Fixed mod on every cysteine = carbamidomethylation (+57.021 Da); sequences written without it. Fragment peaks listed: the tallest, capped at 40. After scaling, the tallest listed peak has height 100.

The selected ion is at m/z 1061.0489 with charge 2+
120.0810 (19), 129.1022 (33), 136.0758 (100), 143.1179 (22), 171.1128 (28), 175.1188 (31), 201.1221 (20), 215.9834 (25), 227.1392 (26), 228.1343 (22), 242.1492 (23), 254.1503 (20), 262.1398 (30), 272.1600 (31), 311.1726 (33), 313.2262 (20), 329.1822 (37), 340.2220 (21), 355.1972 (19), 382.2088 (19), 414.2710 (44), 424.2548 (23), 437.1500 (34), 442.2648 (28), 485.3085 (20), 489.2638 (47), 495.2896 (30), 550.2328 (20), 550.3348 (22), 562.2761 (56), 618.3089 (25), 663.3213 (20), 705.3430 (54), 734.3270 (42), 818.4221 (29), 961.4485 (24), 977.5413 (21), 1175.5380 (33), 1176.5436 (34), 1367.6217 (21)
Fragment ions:
imm. F	120.0810
y1-H2O	129.1022
internal GLG	228.1343
internal GLA	242.1492
b3-H2O	254.1503
y2	262.1398
b3	272.1600
b4-H2O	311.1726
b4	329.1822
a5	414.2710
b5-H2O	424.2548
internal CFE	437.1500
b5	442.2648
y4	489.2638
b6-H2O	495.2896
internal LCFE	550.2328
y5	618.3089
y6	705.3430
y7	818.4221
Top candidate: TGLGLAQLCFEILSENIDK (confidence 0.90)
Mods: only the fixed ones
Share of listed intensity explained: 48%
Organism: Proteus mirabilis
Neutral mass: 2120.083 Da
Apparently also in the isolation window: VSLIHVDVNYSDLYTGLIDVNLGDMQQR [z=3] - y1 175.1188, b5 550.3348, y4 562.2761, y6 734.3270, y8 961.4485, b9 977.5413, y10 1175.5380

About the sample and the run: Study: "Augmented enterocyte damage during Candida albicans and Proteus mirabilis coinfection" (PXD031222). Species in the dataset: Candida albicans and Proteus mirabilis HI4320. Digestion protease: trypsin. For these measurements the instrument was Q Exactive HF.